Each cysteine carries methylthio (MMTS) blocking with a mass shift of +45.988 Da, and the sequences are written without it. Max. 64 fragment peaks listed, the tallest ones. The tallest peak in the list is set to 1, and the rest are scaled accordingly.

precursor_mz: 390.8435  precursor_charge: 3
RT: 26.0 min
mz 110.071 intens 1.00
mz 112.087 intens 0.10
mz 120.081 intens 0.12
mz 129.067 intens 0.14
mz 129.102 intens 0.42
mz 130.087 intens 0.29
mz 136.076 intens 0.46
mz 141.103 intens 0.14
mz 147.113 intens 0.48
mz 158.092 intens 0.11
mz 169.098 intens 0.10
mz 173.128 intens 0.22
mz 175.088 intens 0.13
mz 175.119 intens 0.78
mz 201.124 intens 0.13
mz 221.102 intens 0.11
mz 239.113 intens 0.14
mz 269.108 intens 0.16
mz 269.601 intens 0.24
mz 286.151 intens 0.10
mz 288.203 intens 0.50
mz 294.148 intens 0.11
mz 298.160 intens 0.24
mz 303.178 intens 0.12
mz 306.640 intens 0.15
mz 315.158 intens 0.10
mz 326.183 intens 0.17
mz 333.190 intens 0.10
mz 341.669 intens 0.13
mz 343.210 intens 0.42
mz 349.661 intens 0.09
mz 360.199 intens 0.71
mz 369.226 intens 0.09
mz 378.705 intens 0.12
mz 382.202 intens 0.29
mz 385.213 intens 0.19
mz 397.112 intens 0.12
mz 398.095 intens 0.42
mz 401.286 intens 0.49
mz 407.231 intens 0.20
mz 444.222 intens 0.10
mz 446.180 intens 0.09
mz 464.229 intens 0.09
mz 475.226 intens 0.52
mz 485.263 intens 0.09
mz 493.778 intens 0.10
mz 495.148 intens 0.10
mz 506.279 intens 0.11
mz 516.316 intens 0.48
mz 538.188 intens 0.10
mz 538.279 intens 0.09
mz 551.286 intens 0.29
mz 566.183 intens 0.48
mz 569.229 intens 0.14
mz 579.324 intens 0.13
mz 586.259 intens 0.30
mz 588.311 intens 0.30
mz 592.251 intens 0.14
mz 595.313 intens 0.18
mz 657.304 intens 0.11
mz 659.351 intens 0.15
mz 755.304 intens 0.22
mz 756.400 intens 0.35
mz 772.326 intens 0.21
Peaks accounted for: 110.071: immonium H, 112.087: immonium R-NH3, 158.092: y1-NH3, 175.119: y1, 286.151: y2-NH3, 303.178: y2, 360.199: y3, 378.705: y7 2+, 397.112: b3-H2O, 398.095: b3-NH3, 475.226: y4, 495.148: b4-NH3, 566.183: b5-NH3, 588.311: y5, 659.351: y6, 756.400: y7
Call: QCHPALDGQR
Match confidence: 99%
PTMs: only the fixed ones | Monoisotopic mass: 1169.5070 Da | Error: +1.4 ppm | Share of listed intensity explained: 37% | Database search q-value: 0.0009 | Stretches of unproven order: Q1-H3

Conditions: Taxon: Rattus norvegicus. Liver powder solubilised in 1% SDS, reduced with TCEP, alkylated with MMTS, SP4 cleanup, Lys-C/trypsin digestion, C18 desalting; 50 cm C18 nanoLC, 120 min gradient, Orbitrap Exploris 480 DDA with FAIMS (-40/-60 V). The sample: strain: BXH6 recombinant inbred; material: liver; genotype: Tuft1 nonsense mutant. The sample was digested using trypsin. Fragmentation by HCD; spectra measured on Orbitrap Exploris 480.